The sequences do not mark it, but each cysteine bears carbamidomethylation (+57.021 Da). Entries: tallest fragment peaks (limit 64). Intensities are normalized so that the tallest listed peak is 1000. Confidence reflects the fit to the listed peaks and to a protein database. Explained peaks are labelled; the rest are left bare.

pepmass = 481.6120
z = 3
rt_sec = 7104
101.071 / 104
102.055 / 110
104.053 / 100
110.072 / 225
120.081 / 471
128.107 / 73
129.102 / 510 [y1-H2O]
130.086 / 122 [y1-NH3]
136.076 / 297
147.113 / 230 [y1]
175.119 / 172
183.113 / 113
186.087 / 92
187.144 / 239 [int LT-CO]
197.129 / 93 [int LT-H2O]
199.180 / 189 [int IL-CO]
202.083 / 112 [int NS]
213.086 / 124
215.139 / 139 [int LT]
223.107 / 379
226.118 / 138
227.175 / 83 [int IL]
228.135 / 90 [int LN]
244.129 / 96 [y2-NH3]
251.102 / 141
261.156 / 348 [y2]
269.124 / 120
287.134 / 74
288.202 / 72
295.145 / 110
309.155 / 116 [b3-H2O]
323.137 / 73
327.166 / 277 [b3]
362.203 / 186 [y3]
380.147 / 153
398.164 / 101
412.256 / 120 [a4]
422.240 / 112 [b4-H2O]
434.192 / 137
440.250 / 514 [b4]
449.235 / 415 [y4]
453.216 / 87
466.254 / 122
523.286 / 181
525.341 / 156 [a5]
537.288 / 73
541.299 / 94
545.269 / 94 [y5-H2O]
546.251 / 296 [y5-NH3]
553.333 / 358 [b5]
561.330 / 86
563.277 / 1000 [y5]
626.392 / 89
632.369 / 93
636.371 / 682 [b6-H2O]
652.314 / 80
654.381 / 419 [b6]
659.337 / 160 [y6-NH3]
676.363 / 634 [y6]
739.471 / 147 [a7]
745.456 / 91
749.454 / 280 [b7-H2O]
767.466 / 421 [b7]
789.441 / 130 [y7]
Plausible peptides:
- [Delta:H(2)C(2)]-KGDILTLLNSTNK | 0.80
Neutral mass: 1441.814 Da

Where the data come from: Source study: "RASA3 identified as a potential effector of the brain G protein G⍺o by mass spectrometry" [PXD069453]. Species: Mus musculus. The sample: material: whole brain lysate immunoprecipitate; treatment: control IgG IP; extract: gel plug in-gel tryptic digest. Proteins were cut into peptides with trypsin. The measurements used Q Exactive Plus as the mass spectrometer and HCD for fragmentation.